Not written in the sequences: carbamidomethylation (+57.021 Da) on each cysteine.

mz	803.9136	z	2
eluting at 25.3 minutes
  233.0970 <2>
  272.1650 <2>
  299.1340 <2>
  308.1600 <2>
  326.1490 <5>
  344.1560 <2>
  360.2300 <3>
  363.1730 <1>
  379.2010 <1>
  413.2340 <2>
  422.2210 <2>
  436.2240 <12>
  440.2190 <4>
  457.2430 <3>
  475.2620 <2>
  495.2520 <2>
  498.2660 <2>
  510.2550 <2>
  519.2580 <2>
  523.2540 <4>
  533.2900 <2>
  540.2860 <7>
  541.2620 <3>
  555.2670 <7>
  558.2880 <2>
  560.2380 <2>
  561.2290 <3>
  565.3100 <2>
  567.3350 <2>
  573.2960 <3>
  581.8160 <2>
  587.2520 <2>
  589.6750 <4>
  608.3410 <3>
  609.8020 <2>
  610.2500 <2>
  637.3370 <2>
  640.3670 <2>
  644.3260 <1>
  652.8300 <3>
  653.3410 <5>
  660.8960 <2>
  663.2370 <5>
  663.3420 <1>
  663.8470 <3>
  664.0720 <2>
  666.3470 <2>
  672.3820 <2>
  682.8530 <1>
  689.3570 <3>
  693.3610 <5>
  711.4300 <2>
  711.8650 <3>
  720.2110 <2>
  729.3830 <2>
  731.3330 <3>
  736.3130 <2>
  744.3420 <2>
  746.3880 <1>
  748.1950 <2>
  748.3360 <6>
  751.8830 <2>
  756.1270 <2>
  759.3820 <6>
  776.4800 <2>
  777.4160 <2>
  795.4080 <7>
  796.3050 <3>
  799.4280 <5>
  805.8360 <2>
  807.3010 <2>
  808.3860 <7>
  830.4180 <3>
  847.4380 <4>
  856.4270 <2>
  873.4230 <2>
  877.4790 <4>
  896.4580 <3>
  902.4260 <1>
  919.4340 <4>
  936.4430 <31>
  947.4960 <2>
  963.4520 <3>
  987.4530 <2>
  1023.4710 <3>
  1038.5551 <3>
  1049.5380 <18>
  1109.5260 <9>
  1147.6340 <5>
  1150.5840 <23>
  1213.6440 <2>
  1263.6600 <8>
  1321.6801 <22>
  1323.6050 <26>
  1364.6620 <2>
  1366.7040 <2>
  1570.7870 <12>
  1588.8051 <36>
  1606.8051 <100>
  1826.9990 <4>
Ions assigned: 379.2010 (y(3) +MTK) | 436.2240 (y(4) +G) | 693.3610 (y(7) +SGI) | 808.3860 (y(8) +D) | 936.4430 (y(9) +Q) | 1049.5380 (y(10) +I) | 1150.5840 (y(11) +T) | 1263.6600 (y(12) +L) | 682.8530 (y(13)²⁺ +T) | 344.1560 (b(4)) | 457.2430 (b(5) +L) | 558.2880 (b(6) +T) | 799.4280 (b(8) +IQ) | 759.3820 (y(15)-H2O²⁺) | 326.1490 (b(4)-H2O) | 440.2190 (b(5)-NH3) | 540.2860 (b(6)-H2O) | 541.2620 (b(6)-NH3) | 896.4580 (b(9)-H2O) | 795.4080 (parent-NH3²⁺) | 1606.8051 (parent)
Candidates, best first:
1. ANGTLTIQDSGIGMTK, 0.99
Elemental formula: C66H115N19O25S | Theoretical neutral mass: 1605.8032 Da | Precursor error: +5.9 ppm | Bond coverage: 9 of 15

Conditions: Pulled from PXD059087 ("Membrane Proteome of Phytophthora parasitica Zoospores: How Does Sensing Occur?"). organism=Phytophthora nicotianae. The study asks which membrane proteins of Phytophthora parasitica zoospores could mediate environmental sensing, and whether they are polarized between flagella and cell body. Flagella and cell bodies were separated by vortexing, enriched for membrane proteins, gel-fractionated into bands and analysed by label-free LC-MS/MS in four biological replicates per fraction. Sample details: material: zoospore flagella membrane fraction; time: zoospore stage; medium: V8 liquid medium, then 2% water agar for 7 days, zoospores released in water; extract: membrane-enriched (Mem-PER), SDS-PAGE gel band in-gel tryptic digest. Proteolytic enzyme: trypsin. Acquisition was done on timsTOF Pro.